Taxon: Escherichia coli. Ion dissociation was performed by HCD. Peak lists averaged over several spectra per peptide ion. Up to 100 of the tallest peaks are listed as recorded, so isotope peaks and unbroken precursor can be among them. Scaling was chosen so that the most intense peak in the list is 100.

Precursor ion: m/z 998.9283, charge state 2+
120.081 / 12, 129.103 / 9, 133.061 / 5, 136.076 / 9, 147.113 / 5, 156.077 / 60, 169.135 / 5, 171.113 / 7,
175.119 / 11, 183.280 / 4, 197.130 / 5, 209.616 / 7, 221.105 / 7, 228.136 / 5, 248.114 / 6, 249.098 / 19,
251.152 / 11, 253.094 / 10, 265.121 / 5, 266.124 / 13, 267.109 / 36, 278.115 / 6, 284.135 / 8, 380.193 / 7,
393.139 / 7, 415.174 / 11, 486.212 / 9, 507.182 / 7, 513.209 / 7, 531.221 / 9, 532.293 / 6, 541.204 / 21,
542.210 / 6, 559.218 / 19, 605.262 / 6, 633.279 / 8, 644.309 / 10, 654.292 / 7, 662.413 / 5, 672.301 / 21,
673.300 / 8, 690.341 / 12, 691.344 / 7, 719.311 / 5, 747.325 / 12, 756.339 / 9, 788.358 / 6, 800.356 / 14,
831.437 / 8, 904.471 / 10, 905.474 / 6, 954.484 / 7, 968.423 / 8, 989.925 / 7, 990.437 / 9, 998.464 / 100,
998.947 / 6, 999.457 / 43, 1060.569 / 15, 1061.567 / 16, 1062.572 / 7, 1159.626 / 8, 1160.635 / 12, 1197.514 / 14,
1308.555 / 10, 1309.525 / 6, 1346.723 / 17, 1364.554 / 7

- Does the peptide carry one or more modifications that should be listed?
  No, none.

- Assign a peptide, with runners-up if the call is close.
  EYEHLQSTFDNFAMQH
Estimated confidence: almost certain
Other possibilities: none close

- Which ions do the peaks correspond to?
  y1 +H (156.08), y2 +Q (284.14), y3 +M (415.17), y4 +A (486.21), y5 +F (633.28), y6 +N (747.33), y10 (1197.51), y13^2+ +HLQ (788.36), b4 (559.22), b5 +L (672.30), b6 +Q (800.36), b11 (1364.55), b12^2+ +F (756.34), y2-18 (266.12), y2-17 (267.11), y11-17 (1308.56), b4-18 (541.20), b5-18 (654.29), a2 (265.12), a4 (531.22), a5 (644.31), precursor-18^2+ (989.93), internal HL (251.15), internal EHL (380.19), F immonium (120.08), Y immonium (136.08), b4-18 13C (542.21), b5 13C (673.30), precursor-18^2+ 13C (990.44)

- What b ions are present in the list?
  b4, b5, b6, b11 and b12.

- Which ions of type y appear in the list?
  y1, y2, y3, y4, y5, y6, y10 and y13.

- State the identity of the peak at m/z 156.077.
  m/z 156.077 is identified as y1, representing the last residue (H), charge 1+.

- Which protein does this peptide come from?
  UPF0229 protein YeaH (yeaH, P76235), residues 388 to 403.